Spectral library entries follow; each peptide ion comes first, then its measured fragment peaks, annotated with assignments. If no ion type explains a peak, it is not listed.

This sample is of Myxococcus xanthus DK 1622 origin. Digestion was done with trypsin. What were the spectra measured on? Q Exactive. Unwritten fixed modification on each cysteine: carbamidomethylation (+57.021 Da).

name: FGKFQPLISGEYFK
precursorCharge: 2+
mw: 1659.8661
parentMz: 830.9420
moz: [120.081, 129.102, 130.087, 136.076, 147.113, 183.113, 186.124, 201.123, 211.145, 276.134, 276.169, 294.181, 315.183, 324.228, 333.192, 404.229, 452.269, 457.245, 462.250, 480.261, 591.298, 597.326, 608.319, 643.307, 728.895, 730.340, 757.406, 843.423, 931.539, 956.517, 1053.561, 1163.601, 1164.593, 1181.621, 1328.689, 1349.698]
h: [29, 100, 7, 24, 14, 4, 33, 4, 6, 13, 4, 15, 5, 4, 24, 4, 5, 11, 16, 41, 7, 6, 23, 11, 7, 28, 5, 11, 4, 5, 94, 8, 21, 10, 20, 6]
label: ["imm F", "y1-H2O", "y1-NH3", "imm Y", "y1", "internal-IS-H2O", "internal-GK", "internal-IS", "internal-PL", "internal-FQ", "y2-H2O", "y2", "b3-H2O", "internal-PLI", "b3", "internal-KFQ", "a4", "y3", "b4-H2O", "b4", "b5-NH3", "internal-PLISGE", "b5", "y5", "y12 2+", "y6", "y13 2+", "y7", "b8", "y8", "y9", "y10-H2O", "y10-NH3", "y10", "y11", "b12-H2O"]
Assignment confidence: 99%

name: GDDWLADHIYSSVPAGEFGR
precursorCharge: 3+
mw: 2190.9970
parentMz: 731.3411
moz: [159.092, 169.097, 175.119, 251.149, 288.083, 302.113, 324.129, 355.161, 366.177, 367.186, 379.209, 437.214, 446.168, 474.161, 565.273, 587.245, 636.310, 716.334, 733.363, 832.435, 910.362, 995.463, 1006.493, 1023.453, 1169.559, 1186.520, 1255.541, 1342.570, 1360.583, 1441.649]
h: [15, 7, 10, 2, 3, 3, 3, 4, 2, 29, 7, 5, 3, 2, 16, 2, 18, 4, 100, 2, 7, 2, 3, 11, 3, 4, 2, 10, 3, 4]
label: ["imm W", "internal-PA", "y1", "internal-HI", "b3", "internal-DW", "internal-ADH", "internal-PAGE", "internal-DHI", "y7 2+", "y3", "internal-LADH", "a4", "b4", "y5", "b5", "y6", "y7-NH3", "y7", "y8", "b8", "a9", "y10", "b9", "y11", "b10", "b11-H2O", "b12-H2O", "b12", "b13-H2O"]
Assignment confidence: 99%

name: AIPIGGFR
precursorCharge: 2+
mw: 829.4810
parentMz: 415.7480
moz: [70.066, 86.097, 112.087, 120.081, 157.134, 158.092, 175.119, 183.149, 185.128, 211.144, 268.166, 305.161, 323.687, 325.186, 379.209, 419.203, 436.230, 549.314, 629.344, 646.367]
h: [100, 45, 1, 7, 53, 2, 8, 65, 11, 14, 1, 1, 46, 1, 1, 3, 71, 30, 2, 35]
label: ["imm P", "imm L/I", "imm R-NH3", "imm F", "a2", "y1-NH3", "y1", "internal-IP-CO", "b2", "internal-IP", "internal-PIG", "y2-NH3", "y6 2+", "internal-PIGG", "y3", "y4-NH3", "y4", "y5", "y6-NH3", "y6"]
Assignment confidence: 99%

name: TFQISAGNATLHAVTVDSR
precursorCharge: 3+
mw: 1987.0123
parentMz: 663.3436
moz: [143.119, 158.094, 159.077, 171.113, 173.129, 175.119, 201.125, 214.155, 221.128, 242.149, 243.110, 245.127, 249.123, 262.151, 276.133, 322.188, 377.182, 442.736, 577.292, 642.333, 670.851, 676.364, 706.372, 741.376, 747.397, 749.884, 806.426, 861.945, 884.458, 997.549, 1098.584]
h: [4, 3, 2, 3, 4, 19, 4, 17, 100, 3, 6, 3, 27, 100, 17, 3, 31, 11, 19, 3, 12, 16, 13, 4, 31, 46, 20, 15, 40, 14, 15]
label: ["internal-AV-CO", "y1-NH3", "internal-SA", "internal-AV", "internal-IS-CO", "y1", "internal-IS", "internal-QI-CO", "a2", "internal-QI", "internal-AGN", "y2-NH3", "b2", "y2", "internal-FQ", "internal-LHA", "b3", "y8 2+", "b5", "y12 2+", "y13 2+", "y6", "b14 2+", "y15-NH3 2+", "y7", "y15 2+", "b16 2+", "y17-NH3 2+", "y8", "y9", "y10"]
Assignment confidence: 99%